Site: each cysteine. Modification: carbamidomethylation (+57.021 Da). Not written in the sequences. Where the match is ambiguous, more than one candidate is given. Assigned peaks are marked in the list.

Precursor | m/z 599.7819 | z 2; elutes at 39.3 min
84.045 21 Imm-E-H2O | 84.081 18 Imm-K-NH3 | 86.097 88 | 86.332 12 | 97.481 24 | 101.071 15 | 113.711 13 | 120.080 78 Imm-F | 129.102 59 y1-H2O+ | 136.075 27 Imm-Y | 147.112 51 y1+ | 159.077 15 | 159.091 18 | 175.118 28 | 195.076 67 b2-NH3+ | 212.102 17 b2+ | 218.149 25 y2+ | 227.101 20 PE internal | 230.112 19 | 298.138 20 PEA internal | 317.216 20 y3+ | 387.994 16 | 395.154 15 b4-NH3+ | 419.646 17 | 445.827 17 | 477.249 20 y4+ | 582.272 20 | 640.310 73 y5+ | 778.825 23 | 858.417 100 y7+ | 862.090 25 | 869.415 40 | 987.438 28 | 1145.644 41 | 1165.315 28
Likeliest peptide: NPEAFYCVAK, 0.99
Theoretical neutral mass: 1197.5488 Da
Error: +0.3 ppm
Share of listed intensity explained: 56%
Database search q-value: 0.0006
Protein: Deacetylase sirtuin-type domain-containing protein (GSPATT00035536001, A0C6J0)
Protein positions: 260-269
Species: Paramecium tetraurelia
Residues the ladder does not order: N1-P2, A4-F5

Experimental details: Species of origin: Paramecium tetraurelia. Proteins were proteolysed with trypsin. The data come from timsTOF Pro 2.